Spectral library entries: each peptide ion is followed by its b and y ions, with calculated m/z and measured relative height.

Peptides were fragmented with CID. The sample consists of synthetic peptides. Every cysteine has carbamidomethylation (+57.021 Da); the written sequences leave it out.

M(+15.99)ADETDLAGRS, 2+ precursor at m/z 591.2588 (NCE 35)
219.080 22 b2
252.150 4 y5++
262.151 4 y2
309.664 4 y6++
319.172 63 y3
334.107 15 b3
390.210 63 y4
463.149 26 b4
503.294 30 y5
538.737 100 b10++
564.197 15 b5
618.321 33 y6
679.224 15 b6
719.368 48 y7
792.308 19 b7
848.411 30 y8
863.345 26 b8
963.438 44 y9
1034.475 4 y10

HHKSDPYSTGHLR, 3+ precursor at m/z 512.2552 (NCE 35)
175.119 3 y1
202.114 1 b3++
213.135 2 y3++
241.645 2 y4++
275.125 19 b2
288.203 3 y2
292.169 3 y5++
303.143 30 b5++
335.685 6 y6++
351.670 2 b6++
403.220 4 b3
425.262 7 y3
433.201 16 b7++
465.743 100 y8++
476.717 13 b8++
482.283 18 y4
490.252 11 b4
523.257 1 y9++
527.241 3 b9++
555.752 4 b10++
566.773 8 y10++
583.331 17 y5
605.279 60 b5
630.820 37 y11++
670.363 39 y6
680.823 10 b12++
699.350 28 y12++
833.426 4 y7
865.395 2 b7
930.479 18 y8
1132.538 1 y10

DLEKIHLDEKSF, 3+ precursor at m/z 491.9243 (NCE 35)
166.086 3 y1
229.118 100 b2
253.118 7 y2
358.161 7 b3
368.703 14 b6++
369.687 10 y6++
425.245 14 b7++
438.217 14 y7++
482.759 86 b8++
486.256 7 b4
510.256 10 y4
558.806 21 y9++
599.340 7 b5
611.327 31 b10++
623.327 59 y10++
625.283 21 y5
654.843 10 b11++
736.399 14 b6
738.367 14 y6

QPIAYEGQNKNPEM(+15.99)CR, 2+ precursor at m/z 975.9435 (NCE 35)
625.274 33 y10++
708.280 100 y5
806.846 33 y13++
822.323 83 y6
863.388 33 y14++
1129.564 17 b10
1249.541 50 y10

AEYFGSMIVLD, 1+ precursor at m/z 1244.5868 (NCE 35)
459.281 2 y4
568.240 4 b5
655.272 2 b6
734.375 5 y7
786.313 16 b7
881.444 29 y8
899.397 45 b8
998.465 97 b9
1044.507 9 y9
1111.549 100 b10

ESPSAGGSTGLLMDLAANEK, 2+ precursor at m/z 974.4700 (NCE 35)
390.198 3 y3
461.235 8 y4
532.273 8 y5
586.247 2 b7
645.357 7 y6
673.279 1 b8
710.361 2 y14++
760.384 15 y7
774.326 3 b9
817.906 2 y17++
831.348 1 b10
866.433 100 y18++
891.424 17 y8
909.949 3 y19++
944.432 5 b11
1004.508 19 y9
1057.516 4 b12
1117.592 5 y10
1174.614 15 y11
1188.557 4 b13
1275.661 10 y12
1303.583 3 b14
1362.693 7 y13
1416.667 4 b15
1419.715 7 y14
1476.736 19 y15
1487.705 4 b16
1547.773 3 y16
1558.742 2 b17
1672.785 1 b18

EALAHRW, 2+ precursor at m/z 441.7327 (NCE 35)
201.087 36 b2
205.097 17 y1
261.637 1 b5++
285.151 19 y4++
314.171 24 b3
339.688 37 b6++
341.693 99 y5++
361.198 47 y2
377.211 55 y6++
385.208 22 b4
498.257 100 y3
522.267 19 b5
569.294 97 y4
678.368 23 b6
682.378 44 y5
753.415 3 y6

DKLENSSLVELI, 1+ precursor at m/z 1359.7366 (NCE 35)
486.256 3 b4
600.299 4 b5
687.331 5 b6
774.363 3 b7
874.488 1 y8
887.447 16 b8
986.515 48 b9
1115.558 47 b10
1116.615 4 y10
1228.642 100 b11
1244.710 17 y11

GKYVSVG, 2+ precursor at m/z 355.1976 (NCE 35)
175.108 13 y2
186.124 14 b2
262.140 66 y3
268.147 1 b5++
317.682 64 b6++
326.687 2 y6++
349.187 7 b3
361.208 2 y4
448.255 100 b4
524.271 21 y5
535.287 22 b5
634.356 55 b6

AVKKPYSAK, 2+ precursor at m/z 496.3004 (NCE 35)
147.113 4 y1
171.113 8 b2
218.150 3 y2
234.626 2 y4++
299.208 4 b3
305.182 4 y3
344.213 1 b6++
347.200 4 y6++
387.729 4 b7++
411.248 100 y7++
423.248 3 b8++
427.303 7 b4
460.782 19 y8++
468.245 14 y4
524.355 1 b5
565.298 89 y5
687.419 4 b6
693.393 66 y6
774.451 4 b7
821.488 34 y7
845.488 20 b8

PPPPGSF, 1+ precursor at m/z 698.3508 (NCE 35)
389.218 3 b4
407.193 9 y4
504.245 100 y5
533.272 3 b6
601.298 25 y6

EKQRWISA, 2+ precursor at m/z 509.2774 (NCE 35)
177.087 62 y2
271.656 12 b4++
386.203 12 b3
421.238 62 b6++
444.756 62 y7++
464.754 100 b7++
476.250 12 y4
542.305 6 b4
632.352 31 y5
728.384 12 b5
760.410 81 y6
841.468 62 b6